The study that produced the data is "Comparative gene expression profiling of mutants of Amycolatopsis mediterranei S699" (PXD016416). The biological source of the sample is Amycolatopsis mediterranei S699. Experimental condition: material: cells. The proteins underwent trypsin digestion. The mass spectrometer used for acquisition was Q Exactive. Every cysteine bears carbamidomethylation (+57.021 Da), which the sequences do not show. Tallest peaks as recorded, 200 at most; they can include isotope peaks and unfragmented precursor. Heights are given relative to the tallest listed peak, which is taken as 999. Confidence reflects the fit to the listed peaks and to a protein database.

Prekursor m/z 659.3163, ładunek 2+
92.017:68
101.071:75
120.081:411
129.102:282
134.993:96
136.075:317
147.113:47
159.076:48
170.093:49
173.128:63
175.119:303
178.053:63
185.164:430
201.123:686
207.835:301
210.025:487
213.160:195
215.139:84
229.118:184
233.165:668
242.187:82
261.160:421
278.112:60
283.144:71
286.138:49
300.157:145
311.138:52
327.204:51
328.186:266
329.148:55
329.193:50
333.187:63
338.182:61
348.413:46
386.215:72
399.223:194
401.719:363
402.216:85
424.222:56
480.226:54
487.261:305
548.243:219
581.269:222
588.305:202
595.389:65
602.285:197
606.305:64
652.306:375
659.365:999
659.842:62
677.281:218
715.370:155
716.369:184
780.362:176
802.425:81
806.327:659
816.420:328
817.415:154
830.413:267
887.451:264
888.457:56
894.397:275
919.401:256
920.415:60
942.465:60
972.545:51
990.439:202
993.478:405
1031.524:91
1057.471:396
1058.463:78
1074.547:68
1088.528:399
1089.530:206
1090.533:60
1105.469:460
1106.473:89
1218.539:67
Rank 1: VLDAIEESGNDR
Est. probability: 99%
Elemental formula: C53H88N16O23; Precursor error: -2.1 ppm; Intensity explained: 24%; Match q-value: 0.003; From protein: Oxidoreductase (RAM_02830, A0A9R0U600); Neutral mass: 1316.618 Da
Marked peaks:
y1 175.12
a2 185.16
b2 213.16
int. LDA 300.16
b3 328.19
b3 isotope 329.19
b4 399.22
y5 548.24
y6 677.28
y7 806.33
y8 919.40
y9 990.44
y10 1105.47
y10 isotope 1106.47
y11 1218.54